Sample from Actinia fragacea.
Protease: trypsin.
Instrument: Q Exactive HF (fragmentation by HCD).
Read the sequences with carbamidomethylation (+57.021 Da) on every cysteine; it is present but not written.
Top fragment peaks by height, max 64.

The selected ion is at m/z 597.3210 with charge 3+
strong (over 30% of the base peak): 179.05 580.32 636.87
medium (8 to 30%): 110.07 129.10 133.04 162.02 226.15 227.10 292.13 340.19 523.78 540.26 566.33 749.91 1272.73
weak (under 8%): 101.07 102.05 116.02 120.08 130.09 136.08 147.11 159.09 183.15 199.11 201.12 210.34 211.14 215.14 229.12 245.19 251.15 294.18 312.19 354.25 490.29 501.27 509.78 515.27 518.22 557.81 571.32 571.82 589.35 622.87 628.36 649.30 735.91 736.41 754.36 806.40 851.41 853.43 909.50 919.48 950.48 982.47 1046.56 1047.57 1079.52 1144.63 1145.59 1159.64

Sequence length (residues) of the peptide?
15 residues long.

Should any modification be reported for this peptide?
No modifications to list.

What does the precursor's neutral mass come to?
Subtract 1.00728 from the m/z and multiply the result by 3: 1788.941 Da.

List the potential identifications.
  KPKPDETIHLLPELC	99%

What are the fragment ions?
102.05 imm(E) | 110.07 imm(H) | 133.04 imm(C(cam)) | 179.05 y1 | 183.15 int. LP-CO | 199.11 int. PE-CO | 211.14 int. LP | 215.14 int. TI | 226.15 b2 | 227.10 int. PE | 251.15 int. IH | 292.13 y2 | 340.19 int. LPE | 354.25 b3 | 515.27 b9-NH3^2 | 518.22 y4 | 523.78 b9^2 | 566.33 b5 | 571.32 b10-H2O^2 | 571.82 b10-NH3^2 | 580.32 b10^2 | 628.36 b11-NH3^2 | 636.87 b11^2 | 749.91 b13^2 | 909.50 b8 | 1046.56 b9 | 1047.57 b9 M+1 | 1159.64 b10 | 1272.73 b11

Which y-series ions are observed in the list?
y1, y2 and y4.

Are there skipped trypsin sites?
Count: 0.

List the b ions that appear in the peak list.
b2, b3, b5, b8, b9, b10, b11 and b13.